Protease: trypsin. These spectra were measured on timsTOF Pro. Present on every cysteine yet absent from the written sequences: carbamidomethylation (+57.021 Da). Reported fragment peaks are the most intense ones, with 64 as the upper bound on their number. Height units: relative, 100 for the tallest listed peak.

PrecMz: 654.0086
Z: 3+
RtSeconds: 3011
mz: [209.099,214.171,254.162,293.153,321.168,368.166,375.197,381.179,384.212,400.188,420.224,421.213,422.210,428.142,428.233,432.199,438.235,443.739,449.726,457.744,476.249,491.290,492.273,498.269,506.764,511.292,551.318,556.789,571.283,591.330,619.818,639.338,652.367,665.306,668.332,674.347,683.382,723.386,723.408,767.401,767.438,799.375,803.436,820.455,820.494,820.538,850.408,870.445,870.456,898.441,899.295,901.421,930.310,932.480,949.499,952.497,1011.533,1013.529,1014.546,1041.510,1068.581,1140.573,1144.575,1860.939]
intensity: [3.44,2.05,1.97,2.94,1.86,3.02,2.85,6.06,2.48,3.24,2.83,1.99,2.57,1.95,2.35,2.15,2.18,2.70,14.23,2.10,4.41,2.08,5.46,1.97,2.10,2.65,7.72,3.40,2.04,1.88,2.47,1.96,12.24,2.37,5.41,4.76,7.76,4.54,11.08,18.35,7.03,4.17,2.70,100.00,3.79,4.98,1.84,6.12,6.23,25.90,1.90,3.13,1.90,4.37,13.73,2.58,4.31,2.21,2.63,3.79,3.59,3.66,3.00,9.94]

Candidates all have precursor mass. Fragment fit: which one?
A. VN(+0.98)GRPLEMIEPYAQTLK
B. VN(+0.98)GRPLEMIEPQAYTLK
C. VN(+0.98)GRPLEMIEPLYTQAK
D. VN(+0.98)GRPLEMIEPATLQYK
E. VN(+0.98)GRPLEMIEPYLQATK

Answer D: VN(+0.98)GRPLEMIEPATLQYK. b and y ions matched in the spectrum: 11 for A, 11 for B, 11 for C, 14 for D and 11 for E.

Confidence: 90%
Matched peaks: 820.455 = y7; 898.441 = b8; 767.401 = b7; 449.726 = b8++; 949.499 = y8; 652.367 = y5; 723.408 = y6; 1860.939 = y16; 551.318 = y4; 870.456 = a8; 674.347 = internal-PATLQY; 932.480 = y8-NH3; 1011.533 = b9; 1140.573 = b10; 293.153 = y2-NH3; 375.197 = b7-H2O++; 420.224 = y3-H2O; 803.436 = y7-NH3; 511.292 = internal-PATLQ; 384.212 = b7++; 428.233 = b4; 438.235 = y3; 421.213 = y3-NH3; 254.162 = internal-RP